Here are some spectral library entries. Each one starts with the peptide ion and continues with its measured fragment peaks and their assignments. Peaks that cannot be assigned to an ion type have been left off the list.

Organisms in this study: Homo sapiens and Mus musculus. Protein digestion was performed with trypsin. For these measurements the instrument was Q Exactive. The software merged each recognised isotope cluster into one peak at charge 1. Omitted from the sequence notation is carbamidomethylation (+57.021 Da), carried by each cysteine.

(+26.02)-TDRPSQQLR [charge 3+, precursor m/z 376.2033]
999.5336, 0.532 y8+;
982.5058, 0.198 y8-NH3+;
884.5059, 0.301 y7+;
867.4798, 0.142 y7-NH3+;
728.4055, 0.157 y6+;
631.3528, 0.075 y5+;
527.2944, 0.101 y4-NH3+;
416.2613, 0.207 y3+;
399.2344, 0.053 y3-NH3+;
288.2032, 0.155 y2+;
272.1354, 0.088 DR internal;
175.1191, 0.322 y1+;
158.0925, 0.079 y1-NH3+;
112.0872, 0.069 imm. R-NH3;
101.0714, 0.122 imm. Q;
100.0761, 0.065 a1+;
86.0970, 0.302 imm. L/I;
84.0450, 1.000 imm. Q-NH3
P(correct): 85%